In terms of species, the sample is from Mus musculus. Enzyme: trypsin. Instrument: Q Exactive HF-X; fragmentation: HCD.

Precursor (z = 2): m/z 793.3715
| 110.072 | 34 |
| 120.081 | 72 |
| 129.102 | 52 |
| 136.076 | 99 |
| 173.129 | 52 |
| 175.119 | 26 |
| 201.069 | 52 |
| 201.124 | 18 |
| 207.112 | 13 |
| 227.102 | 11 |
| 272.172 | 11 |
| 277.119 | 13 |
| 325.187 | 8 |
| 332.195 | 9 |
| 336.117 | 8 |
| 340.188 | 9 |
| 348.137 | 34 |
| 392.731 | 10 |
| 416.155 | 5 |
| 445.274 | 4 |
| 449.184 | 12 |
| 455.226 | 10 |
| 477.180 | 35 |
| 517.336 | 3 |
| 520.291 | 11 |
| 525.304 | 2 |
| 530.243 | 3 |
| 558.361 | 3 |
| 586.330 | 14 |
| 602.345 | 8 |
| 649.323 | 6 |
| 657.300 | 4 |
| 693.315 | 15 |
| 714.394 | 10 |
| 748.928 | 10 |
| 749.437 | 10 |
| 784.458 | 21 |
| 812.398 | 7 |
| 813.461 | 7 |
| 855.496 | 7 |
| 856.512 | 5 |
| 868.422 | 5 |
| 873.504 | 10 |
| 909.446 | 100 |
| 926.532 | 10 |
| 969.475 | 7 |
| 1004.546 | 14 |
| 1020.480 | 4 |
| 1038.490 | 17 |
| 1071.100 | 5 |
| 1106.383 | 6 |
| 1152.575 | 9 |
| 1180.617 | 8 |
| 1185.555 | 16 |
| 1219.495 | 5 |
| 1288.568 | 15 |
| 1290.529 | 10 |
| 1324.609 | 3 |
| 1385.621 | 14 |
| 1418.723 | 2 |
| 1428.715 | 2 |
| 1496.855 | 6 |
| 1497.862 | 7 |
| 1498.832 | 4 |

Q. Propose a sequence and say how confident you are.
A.
* SLPCFEPYEFTPR, probability 0.99

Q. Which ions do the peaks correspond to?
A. y7 909.45, immonium Y 136.08, immonium F 120.08, a2 173.13, internal-PC 201.07, internal-PCFE 477.18, internal-PCF 348.14, y1 175.12, b2 201.12, y8 1038.49, y9 1185.56, y10 1288.57, y11++ 693.32, y11 1385.62, internal-FE 277.12, internal-EP 227.10, y2 272.17, y4 520.29, y7++ 455.23, y6 812.40, y8-H2O 1020.48, b5-H2O 530.24

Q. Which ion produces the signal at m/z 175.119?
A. At m/z 175.119: y1, corresponding to the last residue (R), charge 1+.

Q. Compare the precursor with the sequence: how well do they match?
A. From the calculated m/z, 793.3714, an error of +0.1 ppm follows.

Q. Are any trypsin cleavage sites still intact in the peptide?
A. No missed sites.

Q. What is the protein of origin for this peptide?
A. DNA-directed RNA polymerase I subunit RPA1 (Polr1a, O35134), residues 941 to 953.